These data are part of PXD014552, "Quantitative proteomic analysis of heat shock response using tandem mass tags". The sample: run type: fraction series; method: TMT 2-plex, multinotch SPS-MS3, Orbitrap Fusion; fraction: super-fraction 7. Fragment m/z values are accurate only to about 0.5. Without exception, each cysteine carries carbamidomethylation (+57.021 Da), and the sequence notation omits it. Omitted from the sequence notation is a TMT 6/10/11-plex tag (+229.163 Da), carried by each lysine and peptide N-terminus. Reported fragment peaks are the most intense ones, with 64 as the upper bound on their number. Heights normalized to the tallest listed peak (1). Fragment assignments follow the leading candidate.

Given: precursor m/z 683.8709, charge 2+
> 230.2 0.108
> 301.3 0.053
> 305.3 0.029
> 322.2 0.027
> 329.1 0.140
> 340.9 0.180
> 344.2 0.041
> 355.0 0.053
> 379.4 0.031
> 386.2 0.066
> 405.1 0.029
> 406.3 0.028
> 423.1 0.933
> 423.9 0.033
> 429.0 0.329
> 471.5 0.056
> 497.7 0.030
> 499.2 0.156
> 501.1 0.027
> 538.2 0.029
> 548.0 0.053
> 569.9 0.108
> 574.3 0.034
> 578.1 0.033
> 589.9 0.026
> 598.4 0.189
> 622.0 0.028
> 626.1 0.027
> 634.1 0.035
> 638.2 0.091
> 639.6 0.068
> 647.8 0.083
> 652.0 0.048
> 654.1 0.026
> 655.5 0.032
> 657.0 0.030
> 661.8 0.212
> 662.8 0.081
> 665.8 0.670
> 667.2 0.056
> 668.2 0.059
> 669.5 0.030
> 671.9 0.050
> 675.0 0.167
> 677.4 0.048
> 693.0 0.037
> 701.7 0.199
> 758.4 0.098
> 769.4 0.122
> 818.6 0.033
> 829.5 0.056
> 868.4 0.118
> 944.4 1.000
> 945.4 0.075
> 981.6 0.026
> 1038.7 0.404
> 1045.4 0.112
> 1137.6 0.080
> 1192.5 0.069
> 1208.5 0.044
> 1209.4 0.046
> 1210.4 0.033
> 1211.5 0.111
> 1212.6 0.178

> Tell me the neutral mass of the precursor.
1365.727 Da, obtained as 2 × (m/z − 1.00728).

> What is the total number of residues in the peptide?
10 residues.

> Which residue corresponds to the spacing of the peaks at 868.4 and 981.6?
Spacing 113.2 -> leucine or isoleucine (L/I), residue mass 113.1.

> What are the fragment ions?
- y_2 +FR, 322.2
- y_3 +T, 423.1
- y_4 +D, 538.2
- y_6 +CA, 769.4
- y_7 +V, 868.4
- y_8 +L, 981.6
- y_9 +G, 1038.7
- b_1 +V, 329.1
- b_2 +G, 386.2
- b_3 +L, 499.2
- b_4 +V, 598.4
- b_5 +C, 758.4
- b_6 +A, 829.5
- b_7 +D, 944.4
- b_8 +T, 1045.4
- b_9 +F, 1192.5
- y_3-H2O, 405.1
- a_1, 301.3
- p-H2O++, 675.0
- b_7 isotope, 945.4

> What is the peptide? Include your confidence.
{"VGLVCADTFR": 0.99}